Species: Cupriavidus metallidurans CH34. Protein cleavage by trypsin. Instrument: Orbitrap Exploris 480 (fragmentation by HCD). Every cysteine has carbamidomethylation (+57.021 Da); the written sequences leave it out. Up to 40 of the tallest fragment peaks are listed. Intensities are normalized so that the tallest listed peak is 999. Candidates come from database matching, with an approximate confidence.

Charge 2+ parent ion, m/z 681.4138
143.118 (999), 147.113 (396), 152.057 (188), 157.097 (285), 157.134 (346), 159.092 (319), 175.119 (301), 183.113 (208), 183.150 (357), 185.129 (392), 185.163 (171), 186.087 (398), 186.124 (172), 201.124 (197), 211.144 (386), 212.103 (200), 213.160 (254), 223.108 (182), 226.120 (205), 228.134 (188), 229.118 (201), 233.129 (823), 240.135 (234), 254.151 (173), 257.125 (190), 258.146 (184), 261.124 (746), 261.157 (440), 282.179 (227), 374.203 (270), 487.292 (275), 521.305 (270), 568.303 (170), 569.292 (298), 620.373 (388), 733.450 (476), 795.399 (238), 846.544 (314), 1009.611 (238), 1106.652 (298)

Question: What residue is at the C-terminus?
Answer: K, that is, lysine.

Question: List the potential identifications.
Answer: VGVPYIIVFLNK
Match probability: 0.99

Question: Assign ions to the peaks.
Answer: 147.113 [y1] | 157.097 [b2] | 254.151 [int. GVP] | 261.157 [y2] | 487.292 [int. PYII] | 521.305 [y4] | 620.373 [y5] | 733.450 [y6] | 846.544 [y7] | 1009.611 [y8] | 1106.652 [y9]

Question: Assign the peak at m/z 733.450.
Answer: m/z 733.450 is due to y6, that is, the last 6 residues (IVFLNK), charge 1+.

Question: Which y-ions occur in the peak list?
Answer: y1, y2, y4, y5, y6, y7, y8 and y9.

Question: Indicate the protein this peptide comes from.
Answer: Elongation factor Tu (tuf1, Q1LI13), residues 126 to 137.

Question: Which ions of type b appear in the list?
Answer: b2.